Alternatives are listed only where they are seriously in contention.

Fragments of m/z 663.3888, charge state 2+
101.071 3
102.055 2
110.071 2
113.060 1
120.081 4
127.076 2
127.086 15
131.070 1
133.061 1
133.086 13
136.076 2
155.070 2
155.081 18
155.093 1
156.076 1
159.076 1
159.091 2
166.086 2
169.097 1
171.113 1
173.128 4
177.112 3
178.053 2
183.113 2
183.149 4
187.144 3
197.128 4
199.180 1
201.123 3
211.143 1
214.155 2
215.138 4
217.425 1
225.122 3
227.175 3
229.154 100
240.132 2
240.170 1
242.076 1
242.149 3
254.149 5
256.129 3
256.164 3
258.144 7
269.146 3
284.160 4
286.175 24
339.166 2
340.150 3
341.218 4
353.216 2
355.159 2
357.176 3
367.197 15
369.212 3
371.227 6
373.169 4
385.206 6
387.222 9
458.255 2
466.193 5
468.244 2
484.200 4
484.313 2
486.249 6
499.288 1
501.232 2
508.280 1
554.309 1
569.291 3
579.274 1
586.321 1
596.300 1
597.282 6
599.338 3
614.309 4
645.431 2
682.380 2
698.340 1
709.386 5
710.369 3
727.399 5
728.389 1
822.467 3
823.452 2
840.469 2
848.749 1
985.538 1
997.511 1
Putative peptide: QLDSGLLLVTGPL, 99%
PTMs: none; Calculated monoisotopic mass: 1324.7602 Da; Explained intensity: 65%; Bonds covered: 8 of 12; Source protein: Large ribosomal subunit protein eL6 (Rpl6, P47911); Position in protein: 175-187; Species: Mus musculus; Neutral mass: 1324.763 Da; Cleavage: one end was not made by the enzyme; Residues whose order the peaks leave open: Q1-L2, S4-G5, L8-V9, P12-L13
Peak assignments:
  229.154 y2+
  286.175 y3+
  155.081 GP internal
  127.086 GP-CO internal
  387.222 y4+
  258.144 SGL internal
  597.282 b6-NH3+
  371.227 SGLL internal
  709.386 b7-H2O+
  727.399 b7+
  484.200 b5-NH3+
  373.169 LDSG internal
  614.309 b6+
  173.128 VT-CO internal
  242.149 b2+
  256.129 TGP internal
  710.369 b7-NH3+
  369.212 y4-H2O+
  201.123 VT internal
  101.071 a1+
  357.176 b3+
  225.122 b2-NH3+
  822.467 b8-H2O+
  227.175 LL internal
  340.150 b3-NH3+
  214.155 a2+
  240.132 SGL-H2O internal
  339.166 b3-H2O+
  501.232 b5+
  183.113 VT-H2O internal
  823.452 b8-NH3+
  211.143 y2-H2O+
  199.180 LL-CO internal
  596.300 b6-H2O+
  171.113 GL internal
  159.076 TG internal
  586.321 a6+

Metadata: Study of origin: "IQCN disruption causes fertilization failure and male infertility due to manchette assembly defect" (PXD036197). The analysed material came from Mus musculus. Sample conditions: strain: C57BL/6J; material: testis; time: 8 weeks of age; extract: calmodulin immunoprecipitation eluate. Proteolysis: trypsin. The spectra were recorded on Q Exactive HF. Where isotope peaks gave a fragment's charge, it was converted to its singly charged m/z.